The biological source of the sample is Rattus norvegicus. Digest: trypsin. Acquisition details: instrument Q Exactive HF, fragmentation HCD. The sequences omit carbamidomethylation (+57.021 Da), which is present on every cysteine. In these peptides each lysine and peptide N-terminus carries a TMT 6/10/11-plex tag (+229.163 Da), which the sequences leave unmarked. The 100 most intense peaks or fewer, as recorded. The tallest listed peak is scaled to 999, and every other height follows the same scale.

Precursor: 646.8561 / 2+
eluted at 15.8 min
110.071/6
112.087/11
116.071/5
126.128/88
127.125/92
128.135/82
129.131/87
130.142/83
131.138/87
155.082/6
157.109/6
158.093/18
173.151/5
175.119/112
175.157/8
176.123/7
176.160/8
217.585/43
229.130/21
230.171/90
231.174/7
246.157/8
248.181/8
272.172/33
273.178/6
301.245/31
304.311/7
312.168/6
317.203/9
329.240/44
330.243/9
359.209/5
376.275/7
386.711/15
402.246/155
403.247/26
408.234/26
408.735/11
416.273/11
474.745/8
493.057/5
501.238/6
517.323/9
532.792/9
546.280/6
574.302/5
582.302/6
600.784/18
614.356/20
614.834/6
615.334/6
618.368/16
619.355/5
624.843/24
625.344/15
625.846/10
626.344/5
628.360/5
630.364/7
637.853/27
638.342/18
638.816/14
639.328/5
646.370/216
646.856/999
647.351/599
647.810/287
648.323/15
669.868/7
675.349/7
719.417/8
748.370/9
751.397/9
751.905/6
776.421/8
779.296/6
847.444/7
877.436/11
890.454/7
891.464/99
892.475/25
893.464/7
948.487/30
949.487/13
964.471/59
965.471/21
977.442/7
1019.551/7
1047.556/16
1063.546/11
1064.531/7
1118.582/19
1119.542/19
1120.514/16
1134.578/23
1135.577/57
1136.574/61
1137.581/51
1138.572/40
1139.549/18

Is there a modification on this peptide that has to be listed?
No.

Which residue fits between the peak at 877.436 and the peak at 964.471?
The gap comes to 87.035. The residue that fits is serine (S), residue mass 87.032.

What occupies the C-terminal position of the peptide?
R, arginine.

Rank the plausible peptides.
VSTTTGDGVAR
Probability: 99%

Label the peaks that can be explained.
175.119: y1, 246.157: y2, 402.246: y4, 675.349: y7, 877.436: y9, 964.471: y10, 329.240: b1, 416.273: b2, 517.323: b3, 618.368: b4, 719.417: b5, 891.464: b7, 948.487: b8, 1047.556: b9, 1118.582: b10, 157.109: y1-H2O, 158.093: y1-NH3, 229.130: y2-NH3, 301.245: a1, 637.853: precursor-H2O(2+), 638.342: precursor-NH3(2+), 646.856: precursor(2+), 112.087: imm. R-NH3, 230.171: intact tag, 126.128: tag reporter, 127.125: tag reporter, 128.135: tag reporter, 129.131: tag reporter, 130.142: tag reporter, 131.138: tag reporter, 176.123: y1 M+1, 231.174: intact tag M+1, 330.243: b1 M+1, 403.247: y4 M+1, 892.475: b7 M+1, 949.487: b8 M+1, 965.471: y10 M+1

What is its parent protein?
DENN domain containing 1A (Dennd1a, A0ABK0LPF5), residues 352 to 362.